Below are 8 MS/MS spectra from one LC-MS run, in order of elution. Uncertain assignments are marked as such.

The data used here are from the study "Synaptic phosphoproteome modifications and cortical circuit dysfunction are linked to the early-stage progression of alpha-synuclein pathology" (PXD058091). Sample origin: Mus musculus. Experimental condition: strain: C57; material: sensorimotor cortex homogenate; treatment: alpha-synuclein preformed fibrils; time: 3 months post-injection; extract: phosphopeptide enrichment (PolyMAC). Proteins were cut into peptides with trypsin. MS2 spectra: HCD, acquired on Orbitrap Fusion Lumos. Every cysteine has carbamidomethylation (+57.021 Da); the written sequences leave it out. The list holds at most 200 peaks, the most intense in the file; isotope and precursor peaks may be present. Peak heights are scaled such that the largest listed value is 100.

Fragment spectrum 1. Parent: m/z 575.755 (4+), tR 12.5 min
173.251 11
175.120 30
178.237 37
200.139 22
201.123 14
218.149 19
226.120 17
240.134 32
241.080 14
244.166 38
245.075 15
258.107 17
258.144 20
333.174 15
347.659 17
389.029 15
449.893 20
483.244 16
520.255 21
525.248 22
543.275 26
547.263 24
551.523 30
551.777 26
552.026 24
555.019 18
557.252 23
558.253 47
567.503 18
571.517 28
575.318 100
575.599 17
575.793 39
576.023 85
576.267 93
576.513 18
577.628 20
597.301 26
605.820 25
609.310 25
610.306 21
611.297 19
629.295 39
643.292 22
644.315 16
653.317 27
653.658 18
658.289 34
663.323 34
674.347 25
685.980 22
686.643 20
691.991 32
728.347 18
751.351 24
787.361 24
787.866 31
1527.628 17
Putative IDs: unassigned

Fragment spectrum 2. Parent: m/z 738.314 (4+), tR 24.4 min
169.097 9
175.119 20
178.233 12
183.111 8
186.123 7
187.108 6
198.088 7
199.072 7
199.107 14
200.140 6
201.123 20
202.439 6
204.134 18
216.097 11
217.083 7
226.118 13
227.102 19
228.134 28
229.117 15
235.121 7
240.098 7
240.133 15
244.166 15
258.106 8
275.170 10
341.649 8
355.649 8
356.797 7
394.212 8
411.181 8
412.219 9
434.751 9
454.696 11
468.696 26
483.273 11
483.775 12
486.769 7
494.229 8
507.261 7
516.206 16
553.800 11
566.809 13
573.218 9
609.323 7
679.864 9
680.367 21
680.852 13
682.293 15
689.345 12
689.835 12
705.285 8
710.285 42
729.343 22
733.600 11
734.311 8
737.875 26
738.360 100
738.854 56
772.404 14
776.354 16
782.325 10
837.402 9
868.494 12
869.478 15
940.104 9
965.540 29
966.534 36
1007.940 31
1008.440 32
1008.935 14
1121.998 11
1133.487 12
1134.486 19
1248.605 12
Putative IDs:
- DREDGHPEPEDEEEEREHEVMTAGK [probable]
Taxon: Mus musculus
What each peak is:
m/z 186.123: y2-H2O
m/z 187.108: y2-NH3
m/z 204.134: y2
m/z 275.170: y3
m/z 355.649: b6^2
m/z 468.696: b8^2
m/z 507.261: y5
m/z 516.206: b4
m/z 573.218: b5
m/z 682.293: a6
m/z 710.285: b6
m/z 782.325: b19^3
m/z 1007.940: y17^2
m/z 1008.440: y17^2 iso1
m/z 1008.935: y17^2 iso2

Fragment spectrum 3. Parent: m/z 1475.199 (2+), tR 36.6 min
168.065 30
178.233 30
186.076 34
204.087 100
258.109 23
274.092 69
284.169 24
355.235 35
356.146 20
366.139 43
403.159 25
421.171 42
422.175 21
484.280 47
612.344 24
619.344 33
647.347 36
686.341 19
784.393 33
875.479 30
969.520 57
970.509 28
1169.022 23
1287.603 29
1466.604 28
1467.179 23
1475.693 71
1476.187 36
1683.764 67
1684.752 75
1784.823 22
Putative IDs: not identified

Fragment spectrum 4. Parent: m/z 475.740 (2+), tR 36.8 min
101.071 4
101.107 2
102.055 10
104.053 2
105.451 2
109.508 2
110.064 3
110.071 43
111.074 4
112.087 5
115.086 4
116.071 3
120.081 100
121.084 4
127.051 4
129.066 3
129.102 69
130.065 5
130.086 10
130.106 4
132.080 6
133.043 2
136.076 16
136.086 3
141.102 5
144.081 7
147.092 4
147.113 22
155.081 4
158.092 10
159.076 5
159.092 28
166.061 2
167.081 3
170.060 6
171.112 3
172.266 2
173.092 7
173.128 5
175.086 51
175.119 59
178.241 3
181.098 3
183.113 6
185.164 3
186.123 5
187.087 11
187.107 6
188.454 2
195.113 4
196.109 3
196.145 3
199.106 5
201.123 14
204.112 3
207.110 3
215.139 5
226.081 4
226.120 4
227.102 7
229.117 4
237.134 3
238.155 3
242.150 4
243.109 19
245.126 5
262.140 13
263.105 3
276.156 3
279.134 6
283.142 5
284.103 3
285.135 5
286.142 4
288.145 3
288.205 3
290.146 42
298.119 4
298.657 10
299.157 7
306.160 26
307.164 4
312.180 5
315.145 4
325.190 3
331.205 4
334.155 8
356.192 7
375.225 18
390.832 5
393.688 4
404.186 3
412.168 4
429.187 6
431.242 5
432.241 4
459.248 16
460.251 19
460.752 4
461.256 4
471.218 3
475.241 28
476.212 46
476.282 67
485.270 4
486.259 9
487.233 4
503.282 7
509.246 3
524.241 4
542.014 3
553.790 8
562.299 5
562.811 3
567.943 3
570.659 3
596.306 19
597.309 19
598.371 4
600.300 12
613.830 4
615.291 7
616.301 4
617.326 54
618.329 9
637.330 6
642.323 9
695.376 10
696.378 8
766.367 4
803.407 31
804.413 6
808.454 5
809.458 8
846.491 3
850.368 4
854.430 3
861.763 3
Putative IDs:
- FWNQLDK [secure]
Taxon: Mus musculus
What each peak is:
m/z 101.071: Imm-Q
m/z 101.107: Imm-K
m/z 120.081: Imm-F
m/z 121.084: Imm-F iso1
m/z 129.102: y1-H2O
m/z 130.086: y1-NH3
m/z 130.106: y1-H2O iso1
m/z 147.113: y1
m/z 159.092: Imm-W
m/z 262.140: y2
m/z 306.160: a2
m/z 307.164: a2 iso1
m/z 334.155: b2
m/z 356.192: int(NQL)
m/z 375.225: y3
m/z 393.688: y6-NH3^2
m/z 429.187: int(WNQ)
m/z 471.218: int(NQLD)
m/z 485.270: y4-H2O
m/z 486.259: y4-NH3
m/z 503.282: y4
m/z 600.300: y5-NH3
m/z 617.326: y5
m/z 618.329: y5 iso1
m/z 803.407: y6
m/z 804.413: y6 iso1
Looks chimeric with: DGKWQIVHFHR (3+), giving y1 175.119, y2 312.180, y3 459.248, b4 487.233, y4 596.306, b5 615.291, y5 695.376, y6 808.454

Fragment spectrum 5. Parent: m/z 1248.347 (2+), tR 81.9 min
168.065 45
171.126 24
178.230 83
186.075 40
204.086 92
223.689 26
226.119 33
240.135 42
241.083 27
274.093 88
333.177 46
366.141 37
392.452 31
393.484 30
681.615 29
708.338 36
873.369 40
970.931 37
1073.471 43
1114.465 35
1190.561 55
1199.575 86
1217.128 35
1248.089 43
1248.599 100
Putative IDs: none found

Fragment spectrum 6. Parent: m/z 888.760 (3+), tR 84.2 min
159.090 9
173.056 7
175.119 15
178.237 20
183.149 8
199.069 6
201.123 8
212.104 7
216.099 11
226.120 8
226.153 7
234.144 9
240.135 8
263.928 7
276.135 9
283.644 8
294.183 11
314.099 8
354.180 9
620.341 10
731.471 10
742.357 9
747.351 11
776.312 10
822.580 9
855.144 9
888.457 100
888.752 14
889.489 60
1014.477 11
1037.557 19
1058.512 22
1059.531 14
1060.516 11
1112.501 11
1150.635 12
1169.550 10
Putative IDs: no reliable match

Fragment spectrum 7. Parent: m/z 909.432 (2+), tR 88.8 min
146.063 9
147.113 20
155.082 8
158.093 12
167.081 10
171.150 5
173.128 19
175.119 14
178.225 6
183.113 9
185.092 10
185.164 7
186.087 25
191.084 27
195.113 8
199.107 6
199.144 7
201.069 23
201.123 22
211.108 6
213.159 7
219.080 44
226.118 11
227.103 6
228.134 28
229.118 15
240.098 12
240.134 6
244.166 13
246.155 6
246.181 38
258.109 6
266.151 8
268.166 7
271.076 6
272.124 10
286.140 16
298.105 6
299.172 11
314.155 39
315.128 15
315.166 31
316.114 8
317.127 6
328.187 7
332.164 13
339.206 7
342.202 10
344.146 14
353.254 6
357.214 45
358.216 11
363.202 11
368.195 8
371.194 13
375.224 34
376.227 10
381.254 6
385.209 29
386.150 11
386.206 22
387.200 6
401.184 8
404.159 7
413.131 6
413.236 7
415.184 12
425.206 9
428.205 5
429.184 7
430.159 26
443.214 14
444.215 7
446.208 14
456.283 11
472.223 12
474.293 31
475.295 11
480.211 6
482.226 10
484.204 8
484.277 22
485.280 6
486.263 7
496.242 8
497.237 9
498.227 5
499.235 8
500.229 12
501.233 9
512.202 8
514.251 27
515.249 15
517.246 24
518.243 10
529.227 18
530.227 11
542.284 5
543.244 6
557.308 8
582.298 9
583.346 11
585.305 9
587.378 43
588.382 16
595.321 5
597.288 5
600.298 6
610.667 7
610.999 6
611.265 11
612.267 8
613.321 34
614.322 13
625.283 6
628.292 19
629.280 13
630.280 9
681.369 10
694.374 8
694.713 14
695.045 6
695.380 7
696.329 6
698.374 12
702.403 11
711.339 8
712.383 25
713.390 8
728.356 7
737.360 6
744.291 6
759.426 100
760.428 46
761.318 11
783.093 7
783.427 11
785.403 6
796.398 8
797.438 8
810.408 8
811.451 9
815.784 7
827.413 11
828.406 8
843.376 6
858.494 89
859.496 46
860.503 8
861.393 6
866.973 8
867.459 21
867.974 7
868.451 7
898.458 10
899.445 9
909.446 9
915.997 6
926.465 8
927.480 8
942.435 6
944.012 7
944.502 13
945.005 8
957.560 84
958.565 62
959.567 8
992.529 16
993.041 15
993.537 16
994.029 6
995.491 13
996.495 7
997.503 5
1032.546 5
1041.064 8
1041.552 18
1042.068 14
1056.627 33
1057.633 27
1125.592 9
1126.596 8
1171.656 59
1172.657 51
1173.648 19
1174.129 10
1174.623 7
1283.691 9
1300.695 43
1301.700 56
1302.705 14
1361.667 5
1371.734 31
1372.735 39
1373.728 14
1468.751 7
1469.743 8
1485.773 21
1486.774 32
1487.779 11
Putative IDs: none found
Part of the spectrum fits: MSINAEDVVVGDLVEVK (2+), giving y1 147.113, b2 219.080, y2 246.181, b3 332.164, y3 375.224, b4 446.208, y4 474.293, b5 517.246, y5 587.378, y6 702.403, y7 759.426, b7 761.318, y8 858.494, y9 957.560, y10 1056.627, y11 1171.656, y12 1300.695, y13 1371.734, y14 1485.773

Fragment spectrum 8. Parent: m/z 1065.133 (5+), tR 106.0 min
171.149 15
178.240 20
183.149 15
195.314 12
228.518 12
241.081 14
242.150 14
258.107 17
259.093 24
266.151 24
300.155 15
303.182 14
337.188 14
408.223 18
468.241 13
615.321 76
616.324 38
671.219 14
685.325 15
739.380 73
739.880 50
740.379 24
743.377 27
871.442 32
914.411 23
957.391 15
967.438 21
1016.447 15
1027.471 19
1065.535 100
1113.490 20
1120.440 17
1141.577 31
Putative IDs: none found